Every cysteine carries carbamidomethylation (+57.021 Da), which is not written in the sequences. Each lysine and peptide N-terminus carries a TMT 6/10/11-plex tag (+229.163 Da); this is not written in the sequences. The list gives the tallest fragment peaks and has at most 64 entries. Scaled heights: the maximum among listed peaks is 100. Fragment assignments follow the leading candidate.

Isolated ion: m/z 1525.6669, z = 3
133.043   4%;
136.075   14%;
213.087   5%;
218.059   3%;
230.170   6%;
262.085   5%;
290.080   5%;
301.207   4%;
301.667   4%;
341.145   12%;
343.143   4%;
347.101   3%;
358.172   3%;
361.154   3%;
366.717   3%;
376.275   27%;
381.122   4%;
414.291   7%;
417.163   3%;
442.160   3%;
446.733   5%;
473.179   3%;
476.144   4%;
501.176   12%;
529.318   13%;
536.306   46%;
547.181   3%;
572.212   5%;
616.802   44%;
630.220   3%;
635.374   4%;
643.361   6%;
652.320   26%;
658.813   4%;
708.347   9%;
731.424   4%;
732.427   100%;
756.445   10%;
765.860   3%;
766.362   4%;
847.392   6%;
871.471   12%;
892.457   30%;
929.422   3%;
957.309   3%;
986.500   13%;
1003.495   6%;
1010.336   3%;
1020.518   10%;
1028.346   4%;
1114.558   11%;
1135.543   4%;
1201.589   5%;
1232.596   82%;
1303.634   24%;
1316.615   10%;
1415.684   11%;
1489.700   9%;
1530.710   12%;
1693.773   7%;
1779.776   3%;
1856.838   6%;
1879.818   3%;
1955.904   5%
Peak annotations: 376.275 [y1]; 536.306 [y2]; 635.374 [y3]; 732.427 [y4]; 366.717 [y4^2+]; 892.457 [y5]; 446.733 [y5^2+]; 1020.518 [y6]; 1135.543 [y7]; 1232.596 [y8]; 616.802 [y8^2+]; 1303.634 [y9]; 652.320 [y9^2+]; 1489.700 [y11]; 1879.818 [y14]; 301.207 [b1]; 414.291 [b2]; 529.318 [b3]; 643.361 [b4]; 756.445 [b5]; 871.471 [b6]; 986.500 [b7]; 1114.558 [b8]; 1201.589 [b9]; 1316.615 [b10]; 1415.684 [b11]; 1530.710 [b12]; 1693.773 [b13]; 1856.838 [b14]; 1955.904 [b15]; 1003.495 [y6-NH3]; 213.087 [internal PD]; 218.059 [internal CG]; 262.085 [internal TC]; 290.080 [internal CE]; 341.145 [internal PDQ]; 343.143 [internal CSI-H2O]; 347.101 [internal CEG]; 361.154 [internal CSI]; 381.122 [internal CGY]; 417.163 [internal SDVD]; 442.160 [internal DYY]; 476.144 [internal CEGE]; 501.176 [internal PDQC]; 133.043 [imm(C(cam))]; 136.075 [imm(Y)]; 230.170 [whole tag]
First choice: ALDNLDDQSDVDYYVCSICGYTCEGEAPDQCPVCK, 99%
Mods: only the fixed ones
Chemical formula: C185[13C]8H294N46[15N]2O70S5
Monoisotopic mass: 4573.9734 Da
Precursor error: +1.2 ppm
Matched intensity: 91%
Bonds covered: 26 of 34
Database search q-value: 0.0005
Protein match: Rubrerythrin family protein (DQK91_17010, A0A6P1ZDZ5)
Position in protein: 120-154
Protein's organism: Oceanidesulfovibrio marinus
Measured neutral mass: 4573.979 Da
Order not shown by the fragments: C16-Y21, T22-E24, G25-E26

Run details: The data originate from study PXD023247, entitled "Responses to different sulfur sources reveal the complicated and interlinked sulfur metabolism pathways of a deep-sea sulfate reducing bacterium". Biological source: Oceanidesulfovibrio marinus. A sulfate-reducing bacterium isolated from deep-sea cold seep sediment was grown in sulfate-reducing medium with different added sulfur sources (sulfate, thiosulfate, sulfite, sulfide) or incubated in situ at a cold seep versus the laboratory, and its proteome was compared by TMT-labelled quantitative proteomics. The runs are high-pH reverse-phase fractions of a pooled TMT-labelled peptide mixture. Recorded for this sample: run type: fraction series; strain: CS1; material: cells. The enzyme used for digestion was trypsin. How were the spectra acquired? On Q Exactive Plus, using HCD.